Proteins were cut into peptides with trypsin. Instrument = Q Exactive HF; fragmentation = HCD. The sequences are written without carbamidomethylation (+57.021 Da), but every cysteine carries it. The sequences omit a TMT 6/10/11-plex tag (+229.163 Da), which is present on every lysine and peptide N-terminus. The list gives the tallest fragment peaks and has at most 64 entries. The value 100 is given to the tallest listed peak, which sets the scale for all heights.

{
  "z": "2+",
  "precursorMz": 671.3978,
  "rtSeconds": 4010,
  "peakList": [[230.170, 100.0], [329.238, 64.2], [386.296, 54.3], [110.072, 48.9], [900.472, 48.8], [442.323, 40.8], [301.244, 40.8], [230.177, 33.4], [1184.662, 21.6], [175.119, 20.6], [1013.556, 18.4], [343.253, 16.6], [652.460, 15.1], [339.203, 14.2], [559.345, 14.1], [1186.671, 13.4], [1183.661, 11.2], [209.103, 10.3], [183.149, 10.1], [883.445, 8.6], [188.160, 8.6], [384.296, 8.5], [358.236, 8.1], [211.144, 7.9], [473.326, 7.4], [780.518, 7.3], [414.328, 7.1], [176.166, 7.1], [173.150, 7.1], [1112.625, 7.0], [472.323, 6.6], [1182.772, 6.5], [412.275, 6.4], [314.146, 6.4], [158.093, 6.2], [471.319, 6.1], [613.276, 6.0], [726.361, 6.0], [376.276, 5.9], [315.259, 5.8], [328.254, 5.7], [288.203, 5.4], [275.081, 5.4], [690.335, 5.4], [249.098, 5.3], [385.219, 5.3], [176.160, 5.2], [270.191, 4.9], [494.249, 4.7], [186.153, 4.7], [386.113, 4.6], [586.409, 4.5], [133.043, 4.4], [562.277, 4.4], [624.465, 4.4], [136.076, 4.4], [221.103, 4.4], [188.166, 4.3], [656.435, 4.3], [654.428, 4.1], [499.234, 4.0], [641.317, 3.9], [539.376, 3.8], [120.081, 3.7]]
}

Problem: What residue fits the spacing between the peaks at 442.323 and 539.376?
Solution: Gap of 97.053 observed, consistent with residue mass 97.053 for proline (P).

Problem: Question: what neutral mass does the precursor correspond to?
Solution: The value is 1340.781 Da, the product of (m/z − 1.00728) and 2.

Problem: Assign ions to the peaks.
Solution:
175.12  y1 +R
288.20  y2 +I
562.28  y4 +CN
690.34  y5 +Q
900.47  y7 +PI
1013.56  y8 +I
329.24  b1 +V
442.32  b2 +I
539.38  b3 +P
652.46  b4 +I
780.52  b5 +Q
158.09  y1-17
270.19  y2-18
385.22  y3-17
883.45  y7-17
301.24  a1
414.33  a2
624.47  a4
339.20  internal PIQ
499.23  internal PIQC
613.28  internal PIQCN
726.36  internal PIQCNI
133.04  imm C(cam)
230.17  tag ion

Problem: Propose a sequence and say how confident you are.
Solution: VIPIQCNIR [0.99]